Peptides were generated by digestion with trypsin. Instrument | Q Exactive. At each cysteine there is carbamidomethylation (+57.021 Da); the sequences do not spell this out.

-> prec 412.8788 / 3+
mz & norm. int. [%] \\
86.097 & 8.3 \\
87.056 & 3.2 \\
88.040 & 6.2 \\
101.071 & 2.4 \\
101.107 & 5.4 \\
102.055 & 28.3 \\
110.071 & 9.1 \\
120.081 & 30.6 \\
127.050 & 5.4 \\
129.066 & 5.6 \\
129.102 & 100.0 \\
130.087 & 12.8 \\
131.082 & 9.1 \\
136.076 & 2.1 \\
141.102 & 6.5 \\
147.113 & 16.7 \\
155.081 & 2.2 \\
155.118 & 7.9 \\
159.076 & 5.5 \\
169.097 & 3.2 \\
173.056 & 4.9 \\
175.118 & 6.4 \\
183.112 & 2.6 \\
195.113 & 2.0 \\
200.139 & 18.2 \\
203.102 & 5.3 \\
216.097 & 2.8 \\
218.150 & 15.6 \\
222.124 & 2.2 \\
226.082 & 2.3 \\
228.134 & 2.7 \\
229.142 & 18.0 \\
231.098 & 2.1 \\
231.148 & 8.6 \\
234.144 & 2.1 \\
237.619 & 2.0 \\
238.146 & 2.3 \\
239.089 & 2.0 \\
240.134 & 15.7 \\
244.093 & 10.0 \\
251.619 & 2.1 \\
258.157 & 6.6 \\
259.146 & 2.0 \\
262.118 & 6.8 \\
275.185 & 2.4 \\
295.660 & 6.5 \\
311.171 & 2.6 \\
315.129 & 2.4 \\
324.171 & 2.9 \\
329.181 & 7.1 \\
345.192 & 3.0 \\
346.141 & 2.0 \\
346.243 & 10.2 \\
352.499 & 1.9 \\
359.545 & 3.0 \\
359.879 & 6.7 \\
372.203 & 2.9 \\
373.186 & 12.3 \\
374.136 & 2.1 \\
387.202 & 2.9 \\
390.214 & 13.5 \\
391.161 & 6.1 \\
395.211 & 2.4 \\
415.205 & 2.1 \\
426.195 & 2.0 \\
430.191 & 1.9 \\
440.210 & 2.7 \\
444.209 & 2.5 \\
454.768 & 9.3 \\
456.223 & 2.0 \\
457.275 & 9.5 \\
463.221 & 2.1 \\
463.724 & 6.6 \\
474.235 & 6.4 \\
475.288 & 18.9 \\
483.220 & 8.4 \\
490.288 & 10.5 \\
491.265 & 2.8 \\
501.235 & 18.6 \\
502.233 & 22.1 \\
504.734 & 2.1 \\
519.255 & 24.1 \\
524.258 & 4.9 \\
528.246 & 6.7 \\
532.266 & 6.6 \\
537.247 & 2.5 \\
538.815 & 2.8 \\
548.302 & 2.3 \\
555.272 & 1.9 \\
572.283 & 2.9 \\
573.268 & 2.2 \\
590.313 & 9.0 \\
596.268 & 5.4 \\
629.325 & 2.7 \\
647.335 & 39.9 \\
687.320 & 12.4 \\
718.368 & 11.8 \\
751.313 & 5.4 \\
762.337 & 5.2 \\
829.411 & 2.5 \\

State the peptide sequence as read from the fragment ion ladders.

Neutral mass 1235.615 Da (precursor m/z 412.8788, 3+).

y-ion series, C-terminus onward, starting at 19.018 (water plus a proton):
y1 147.113: +128.095 = K
y2 218.150: +71.037 = A
y3 346.243: +128.093 = K
y4 475.288: +129.045 = E
y5 590.313: +115.025 = D
y6 647.335: +57.022 = G
y7 718.368: +71.033 = A
From the last y ion to the whole peptide (MH+): 518.25 = a stretch of undetermined residues

b ladder (N-terminus first), start = proton (1.007):
b ion 390.214: +389.207 = a stretch of undetermined residues
b ion 519.255: +129.041 = E
b ion 762.337: +243.082 = a gap that fits D + Q, or E + N, or G + W (order open)

These steps get as far as (389.207 Da)EAGDEKAK, leaving the gaps open.

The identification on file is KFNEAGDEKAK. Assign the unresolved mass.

KFN accounts for the 389.207 gap (calc. 389.206).
Total: 1235.615 Da calculated, 1235.615 Da from the precursor.

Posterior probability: 99%
Fragment annotation:
147.11	y1
218.15	y2
346.24	y3
475.29	y4
238.15	y4^2
590.31	y5
295.66	y5^2
647.34	y6
324.17	y6^2
718.37	y7
390.21	b3
519.26	b4
762.34	b7
129.10	y1-H2O
130.09	y1-NH3
200.14	y2-H2O
457.28	y4-H2O
229.14	y4-H2O^2
629.33	y6-H2O
829.41	y8-H2O
415.21	y8-H2O^2
258.16	b2-H2O
259.15	b2-NH3
372.20	b3-H2O
373.19	b3-NH3
502.23	b4-NH3
251.62	b4-NH3^2
572.28	b5-H2O
573.27	b5-NH3
501.24	b9-H2O^2
537.25	b10-NH3^2
101.11	a1
101.07	AG-CO internal
129.07	AG internal
173.06	GD internal
216.10	NE-CO internal
226.08	NE-H2O internal
244.09	NE internal
262.12	FN internal
311.17	EKA-H2O internal
315.13	NEA internal
329.18	EKA internal
391.16	FNE internal
430.19	GDEK internal
444.21	DEKA internal
87.06	immonium N
88.04	immonium D
102.06	immonium E
120.08	immonium F